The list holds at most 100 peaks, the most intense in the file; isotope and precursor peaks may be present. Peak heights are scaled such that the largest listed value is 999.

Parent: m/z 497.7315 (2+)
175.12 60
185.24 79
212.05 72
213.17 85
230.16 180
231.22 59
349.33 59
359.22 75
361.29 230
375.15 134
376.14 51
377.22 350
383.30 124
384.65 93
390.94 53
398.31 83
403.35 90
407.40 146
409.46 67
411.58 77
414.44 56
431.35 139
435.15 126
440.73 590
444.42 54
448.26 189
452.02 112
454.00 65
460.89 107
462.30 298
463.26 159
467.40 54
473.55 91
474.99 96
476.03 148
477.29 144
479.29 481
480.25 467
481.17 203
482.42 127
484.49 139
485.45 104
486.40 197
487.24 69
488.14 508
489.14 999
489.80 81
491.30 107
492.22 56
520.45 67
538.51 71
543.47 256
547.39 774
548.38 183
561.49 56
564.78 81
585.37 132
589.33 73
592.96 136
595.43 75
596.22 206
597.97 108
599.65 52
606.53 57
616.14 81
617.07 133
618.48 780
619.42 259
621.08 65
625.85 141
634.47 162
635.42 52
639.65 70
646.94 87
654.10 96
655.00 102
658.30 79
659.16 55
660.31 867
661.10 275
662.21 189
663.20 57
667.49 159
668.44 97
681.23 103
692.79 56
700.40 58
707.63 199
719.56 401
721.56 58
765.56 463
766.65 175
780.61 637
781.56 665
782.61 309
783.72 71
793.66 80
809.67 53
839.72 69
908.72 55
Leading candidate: DNFAWWR, probability 0.98
Modifications: none; Formula: C48H59N13O11; Calculated mass: 993.4457 Da; Error: +2.8 ppm; Backbone bonds with an ion: 5 of 6; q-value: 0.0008; Measured neutral mass: 993.448 Da; Order taken from the database: D1-N2
Fragment assignments: 489.14: precursor-H2O^2, 618.48: y4, 547.39: y3, 765.56: y5, 377.22: b3, 619.42: y4 isotope, 361.29: y2, 448.26: b4, 548.38: y3 isotope, 230.16: b2, 766.65: y5 isotope, 634.47: b5, 383.30: y5^2, 213.17: b2-NH3, 359.22: b3-H2O, 175.12: y1, 349.33: a3, 635.42: b5 isotope

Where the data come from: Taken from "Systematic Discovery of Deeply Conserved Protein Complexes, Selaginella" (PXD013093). Origin (species): Selaginella moellendorffii. Sample conditions: run type: fraction series; material: green tissue; extract: native protein extract, size exclusion chromatography; fraction: SEC fraction 04. Cleavage enzyme: trypsin. What were the spectra measured on? Orbitrap Fusion Lumos. MS2 resolution: low (0.5 m/z tolerance).